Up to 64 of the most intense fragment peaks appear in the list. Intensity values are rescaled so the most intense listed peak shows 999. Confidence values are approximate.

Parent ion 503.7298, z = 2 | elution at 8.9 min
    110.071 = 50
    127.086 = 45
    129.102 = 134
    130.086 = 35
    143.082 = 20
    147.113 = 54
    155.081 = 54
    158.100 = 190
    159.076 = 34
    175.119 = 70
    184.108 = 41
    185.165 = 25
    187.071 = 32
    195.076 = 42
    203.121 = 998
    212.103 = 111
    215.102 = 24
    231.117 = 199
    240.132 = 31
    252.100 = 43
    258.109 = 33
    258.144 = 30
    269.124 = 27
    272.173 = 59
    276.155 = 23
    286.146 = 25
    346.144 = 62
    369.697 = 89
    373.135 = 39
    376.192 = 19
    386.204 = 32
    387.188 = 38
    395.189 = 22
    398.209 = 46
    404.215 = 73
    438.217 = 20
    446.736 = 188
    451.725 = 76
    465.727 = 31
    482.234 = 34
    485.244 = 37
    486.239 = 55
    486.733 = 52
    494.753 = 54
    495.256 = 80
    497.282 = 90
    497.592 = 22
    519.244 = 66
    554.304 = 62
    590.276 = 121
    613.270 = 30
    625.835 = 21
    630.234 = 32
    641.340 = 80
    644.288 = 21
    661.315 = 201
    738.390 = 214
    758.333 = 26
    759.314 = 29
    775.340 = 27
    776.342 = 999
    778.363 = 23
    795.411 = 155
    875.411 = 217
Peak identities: y1-H2O = 129.10, y1-NH3 = 130.09, internal AA = 143.08, y1 = 147.11, internal DA-CO = 159.08, internal DA = 187.07, a2 = 203.12, internal VD = 215.10, b2 = 231.12, internal QE = 258.11, y2-H2O = 258.14, y2 = 276.16, b3 = 346.14, internal DQE = 373.14, y3-H2O = 386.20, y3-NH3 = 387.19, y3 = 404.22, y4 = 519.24, y5 = 590.28, y6-NH3 = 644.29, y6 = 661.32, y7-H2O = 758.33, y7-NH3 = 759.31, y7 = 776.34, y8 = 875.41
First choice: MVDAADQEK
Estimated confidence: 99%
Not ruled out: -
Modified residues: none
Molecular formula: C40H67N11O17S
Error: +1.3 ppm
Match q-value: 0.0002
Taxon: Mus musculus
Measured neutral mass: 1005.445 Da
Residues whose order the peaks leave open: none

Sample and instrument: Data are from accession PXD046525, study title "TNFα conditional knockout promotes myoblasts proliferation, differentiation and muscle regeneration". Taxonomy: Mus musculus. The sample: material: primary myoblasts; genotype: floxed control (Tnf flox); time: 2 days differentiation; extract: cytoplasmic protein fraction. For digestion, trypsin was used. Instrument and fragmentation method: Orbitrap Exploris 480, HCD.